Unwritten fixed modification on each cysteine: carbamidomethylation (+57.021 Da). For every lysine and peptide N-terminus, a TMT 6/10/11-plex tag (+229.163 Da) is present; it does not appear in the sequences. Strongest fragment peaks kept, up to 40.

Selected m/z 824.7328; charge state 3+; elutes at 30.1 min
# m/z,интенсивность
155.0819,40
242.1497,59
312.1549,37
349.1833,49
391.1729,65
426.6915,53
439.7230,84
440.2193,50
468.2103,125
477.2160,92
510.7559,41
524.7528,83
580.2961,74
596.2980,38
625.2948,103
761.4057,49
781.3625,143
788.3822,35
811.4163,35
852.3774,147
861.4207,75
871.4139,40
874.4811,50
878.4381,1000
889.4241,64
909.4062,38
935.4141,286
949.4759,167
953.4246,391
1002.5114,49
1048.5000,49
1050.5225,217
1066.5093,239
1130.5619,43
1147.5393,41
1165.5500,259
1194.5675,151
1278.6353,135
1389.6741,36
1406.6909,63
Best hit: ADM(ox)W(diox)ATIQLDTAPGVFESSR, high
Mods: oxidation on M3 and dioxidation on W4 | Monoisotopic mass: 2471.1841 Da | Intensity explained: 77% | Precursor neutral mass: 2471.177 Da
Peaks accounted for: 349.18 is y3; 625.29 is y5; 878.44 is y8; 439.72 is y8++; 949.48 is y9; 1050.52 is y10; 1165.55 is y11; 1278.64 is y12; 1406.69 is y13; 852.38 is b5; 953.42 is b6; 1066.51 is b7; 1194.57 is b8; 1147.54 is y11-H2O; 1389.67 is y13-NH3; 788.38 is b5-CH4SO; 889.42 is b6-CH4SO; 935.41 is b6-H2O; 1002.51 is b7-CH4SO; 1048.50 is b7-H2O; 1130.56 is b8-CH4SO; 155.08 is internal PG; 242.15 is internal IQ

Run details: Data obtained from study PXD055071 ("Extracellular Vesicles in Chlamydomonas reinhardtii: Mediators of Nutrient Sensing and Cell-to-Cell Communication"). Source organism: Chlamydomonas reinhardtii. Sample details: material: extracellular vesicles from culture medium. Proteins were cut into peptides with trypsin. Spectra from Orbitrap Fusion, fragmentation method HCD.